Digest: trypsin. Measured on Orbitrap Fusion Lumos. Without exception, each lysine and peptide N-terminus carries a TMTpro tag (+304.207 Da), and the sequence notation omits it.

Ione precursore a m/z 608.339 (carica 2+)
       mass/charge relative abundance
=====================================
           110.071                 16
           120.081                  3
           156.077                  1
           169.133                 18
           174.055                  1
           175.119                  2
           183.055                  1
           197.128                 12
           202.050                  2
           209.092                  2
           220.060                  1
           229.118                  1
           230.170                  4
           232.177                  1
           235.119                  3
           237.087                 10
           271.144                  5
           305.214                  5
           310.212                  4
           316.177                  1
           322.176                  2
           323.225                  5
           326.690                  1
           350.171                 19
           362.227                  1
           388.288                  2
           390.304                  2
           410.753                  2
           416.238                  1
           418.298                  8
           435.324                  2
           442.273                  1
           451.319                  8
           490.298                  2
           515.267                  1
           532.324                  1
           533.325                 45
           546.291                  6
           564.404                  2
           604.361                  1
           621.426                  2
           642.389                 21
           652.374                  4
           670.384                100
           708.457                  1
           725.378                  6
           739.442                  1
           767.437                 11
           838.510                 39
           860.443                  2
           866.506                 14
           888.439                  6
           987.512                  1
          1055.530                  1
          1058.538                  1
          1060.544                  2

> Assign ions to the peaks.
237.087	y1
350.171	y2
546.291	y4
418.298	b1
533.325	b2
670.384	b3
767.437	b4
866.506	b5
490.298	b6++
652.374	b3-H2O
390.304	a1
642.389	a3
739.442	a4
838.510	a5
169.133	int(PV-CO)
197.128	int(PV)
235.119	int(HP)
310.212	int(PVL)
110.071	imm. H
305.214	cleaved tag

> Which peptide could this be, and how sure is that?
LDHPVLW[Dioxidation], probability 0.90

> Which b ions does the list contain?
b1, b2, b3, b4, b5 and b6.

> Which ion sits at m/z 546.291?
Assignment for m/z 546.291: y4, i.e. the last 4 residues (PVLW), charge 1+.

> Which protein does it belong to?
Oxysterol-binding protein-related protein 3 (Osbpl3, Q9DBS9), residues 849 to 855.

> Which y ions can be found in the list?
y1, y2 and y4.